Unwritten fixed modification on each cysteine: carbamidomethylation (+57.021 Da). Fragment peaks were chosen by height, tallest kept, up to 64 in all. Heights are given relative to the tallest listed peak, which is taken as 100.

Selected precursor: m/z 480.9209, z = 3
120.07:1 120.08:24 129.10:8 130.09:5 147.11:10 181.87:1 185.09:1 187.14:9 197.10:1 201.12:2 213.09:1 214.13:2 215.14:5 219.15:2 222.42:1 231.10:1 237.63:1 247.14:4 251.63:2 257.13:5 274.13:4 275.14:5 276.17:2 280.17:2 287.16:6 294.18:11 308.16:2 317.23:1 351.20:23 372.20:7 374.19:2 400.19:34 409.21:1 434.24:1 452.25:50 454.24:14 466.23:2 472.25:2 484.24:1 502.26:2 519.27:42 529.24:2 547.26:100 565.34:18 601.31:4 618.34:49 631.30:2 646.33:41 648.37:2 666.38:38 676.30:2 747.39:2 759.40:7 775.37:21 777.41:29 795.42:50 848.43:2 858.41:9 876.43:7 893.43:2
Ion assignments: 147.11 (y1) | 294.18 (y2) | 351.20 (y3) | 452.25 (y4) | 565.34 (y5) | 666.38 (y6) | 795.42 (y7) | 214.13 (b2) | 400.19 (b4) | 547.26 (b5) | 274.13 (b5(2+)) | 646.33 (b6) | 775.37 (b7) | 876.43 (b8) | 129.10 (y1-H2O) | 130.09 (y1-NH3) | 276.17 (y2-H2O) | 434.24 (y4-H2O) | 648.37 (y6-H2O) | 777.41 (y7-H2O) | 197.10 (b2-NH3) | 858.41 (b8-H2O) | 372.20 (a4) | 519.27 (a5) | 618.34 (a6) | 848.43 (a8) | 187.14 (internal-TL-CO) | 215.14 (internal-TL) | 219.15 (internal-FV-CO) | 247.14 (internal-FV) | 120.08 (imm(F))
Candidate peptides:
1) GRGEFVETLTGFK (very high)
PTMs: none; Intensity explained: 89%; Cleavages seen: 10 of 12; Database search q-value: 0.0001; Neutral mass: 1439.741 Da; Residues the ladder does not order: G1-R2, G3-E4

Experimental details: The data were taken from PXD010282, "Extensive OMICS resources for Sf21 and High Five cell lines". Species listed for the study: Spodoptera frugiperda and Trichoplusia ni. Recorded for this sample: strain: High Five; material: cells; extract: tryptic peptides, high pH reversed-phase prefractionated; method: MaxQuant Andromeda peak list, HCD FTMS. Proteolysis was carried out with trypsin. Fragments with a clear isotope pattern were recalculated as singly charged ions.